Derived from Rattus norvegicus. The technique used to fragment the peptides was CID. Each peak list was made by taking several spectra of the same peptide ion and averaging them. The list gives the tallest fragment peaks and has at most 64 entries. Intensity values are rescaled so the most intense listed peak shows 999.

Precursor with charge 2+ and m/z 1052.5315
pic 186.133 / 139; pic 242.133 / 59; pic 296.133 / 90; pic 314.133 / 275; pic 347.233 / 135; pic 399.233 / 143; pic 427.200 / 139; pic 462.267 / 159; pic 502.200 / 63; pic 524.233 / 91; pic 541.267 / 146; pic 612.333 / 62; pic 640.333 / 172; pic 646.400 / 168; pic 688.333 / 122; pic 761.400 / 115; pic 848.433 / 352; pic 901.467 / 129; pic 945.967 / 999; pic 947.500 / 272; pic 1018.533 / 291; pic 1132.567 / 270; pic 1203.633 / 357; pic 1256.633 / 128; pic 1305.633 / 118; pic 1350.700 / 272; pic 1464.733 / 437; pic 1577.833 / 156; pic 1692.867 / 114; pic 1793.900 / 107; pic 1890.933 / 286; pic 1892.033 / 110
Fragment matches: y3 = 347.233, y4 = 462.267, y6 = 646.400, y7 = 761.400, y8 = 848.433, y9 = 947.500, y10 = 1018.533, y11 = 1132.567, y12 = 1203.633, y13 = 1350.700, y14 = 1464.733, y15 = 1577.833, y16 = 1692.867, y17 = 1793.900, y18 = 1890.933, y18^2 = 945.967, b6 = 640.333, b8 = 901.467, b12 = 1256.633, a6 = 612.333, internal-PTD = 314.133, internal-PTDIN = 541.267, internal-PTDINF = 688.333
Proposed sequence: NVPTDINFANAVSDALDSLK
ID confidence: confident
Mods: none
Elemental formula: C91H146N24O33
Share of listed intensity explained: 85%
Cleavages seen: 15 of 19
Source protein: Glycerophosphocholine cholinephosphodiesterase ENPP6 (Enpp6, B0BND0)
Residues the ladder does not order: N1-V2, A15-L16, S18-K20